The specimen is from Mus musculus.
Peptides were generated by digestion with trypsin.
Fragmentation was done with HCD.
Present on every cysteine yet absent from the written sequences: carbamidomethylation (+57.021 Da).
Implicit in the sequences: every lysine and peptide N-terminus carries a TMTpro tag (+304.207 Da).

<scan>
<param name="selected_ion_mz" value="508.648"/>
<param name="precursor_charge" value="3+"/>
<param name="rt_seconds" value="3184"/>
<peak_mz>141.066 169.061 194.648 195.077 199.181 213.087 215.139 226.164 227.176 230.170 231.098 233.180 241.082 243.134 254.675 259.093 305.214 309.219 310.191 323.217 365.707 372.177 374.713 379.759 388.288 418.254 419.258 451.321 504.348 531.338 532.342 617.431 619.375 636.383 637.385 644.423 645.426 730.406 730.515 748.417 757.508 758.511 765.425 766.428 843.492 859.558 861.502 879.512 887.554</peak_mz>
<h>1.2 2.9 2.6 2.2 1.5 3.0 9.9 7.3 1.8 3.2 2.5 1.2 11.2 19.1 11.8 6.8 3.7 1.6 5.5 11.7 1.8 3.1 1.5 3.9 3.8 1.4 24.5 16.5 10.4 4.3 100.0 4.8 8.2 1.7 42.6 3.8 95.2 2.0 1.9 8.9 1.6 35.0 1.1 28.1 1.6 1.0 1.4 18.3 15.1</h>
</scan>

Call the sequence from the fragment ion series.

For precursor m/z 508.648 and charge 3+: neutral mass 1522.922 Da.

y series, C-terminal end first, starting from the mass of water plus a proton (19.018):
y1 451.321: +432.303 = K(+304.21)
y 637.385: +186.064 = a gap, perhaps W, or A + D, or E + G
y 766.428: +129.043 = E
y 879.512: +113.084 = L/I
Last y -> MH+ (whole peptide): 644.42 = a gap, left open

b series, read from the N-terminus, beginning at a proton (1.007):
b1 419.258: +418.251 = N with the terminal +304.21
b2 532.342: +113.084 = L/I
b3 645.426: +113.084 = L/I
b4 758.511: +113.085 = L/I
b5 887.554: +129.043 = E
Gap between the last b ion and the whole peptide (MH+, less water): 618.36 = a gap, perhaps K(+304.21) + W

The steps fix NLLLE[186.064 Da]K, where a mass stands for residues that they leave open. L stands for leucine or isoleucine, which have the same mass.

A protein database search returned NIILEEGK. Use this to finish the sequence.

Gap 186.064 -> EG (186.064)
The peptide's calculated mass is 1522.922 Da.

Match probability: 99%
Interpreted peaks:
mz,ion
451.321,y1
226.164,y1^2
254.675,y2^2
637.385,y3
766.428,y4
879.512,y5
419.258,b1
532.342,b2
645.426,b3
758.511,b4
887.554,b5
619.375,y3-18
310.191,y3-18^2
748.417,y4-18
374.713,y4-18^2
861.502,y5-18
504.348,a2
617.431,a3
730.515,a4
859.558,a5
199.181,internal II-28
215.139,internal LE-28
227.176,internal II
231.098,internal EE-28
241.082,internal EE-18
243.134,internal LE
259.093,internal EE
372.177,internal LEE
305.214,intact tag